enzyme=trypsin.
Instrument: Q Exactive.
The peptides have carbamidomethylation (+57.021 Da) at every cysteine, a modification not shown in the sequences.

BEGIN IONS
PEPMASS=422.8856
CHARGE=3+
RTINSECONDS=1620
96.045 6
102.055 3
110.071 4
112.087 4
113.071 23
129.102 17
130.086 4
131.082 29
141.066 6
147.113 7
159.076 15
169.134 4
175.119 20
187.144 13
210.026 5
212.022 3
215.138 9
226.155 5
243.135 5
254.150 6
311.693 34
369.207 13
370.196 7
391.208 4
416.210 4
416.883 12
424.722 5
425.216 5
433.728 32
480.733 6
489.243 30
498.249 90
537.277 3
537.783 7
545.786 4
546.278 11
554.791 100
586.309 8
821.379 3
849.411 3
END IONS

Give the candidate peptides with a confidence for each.
- GTLEEDKYRR (confident)

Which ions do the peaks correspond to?
| m/z | ion |
|---|---|
| 102.06 | immonium E |
| 112.09 | immonium R-NH3 |
| 131.08 | a2 |
| 141.07 | b2-H2O |
| 159.08 | b2 |
| 175.12 | y1 |
| 187.14 | int. TL-CO |
| 215.14 | int. TL |
| 243.14 | int. LE |
| 254.15 | b3-H2O |
| 311.69 | y4++ |
| 369.21 | y5++ |
| 370.20 | y8+++ |
| 416.88 | parent-H2O+++ |
| 424.72 | y6-H2O++ |
| 425.22 | y6-NH3++ |
| 433.73 | y6++ |
| 489.24 | y7-H2O++ |
| 498.25 | y7++ |
| 545.79 | y8-H2O++ |
| 546.28 | y8-NH3++ |
| 554.79 | y8++ |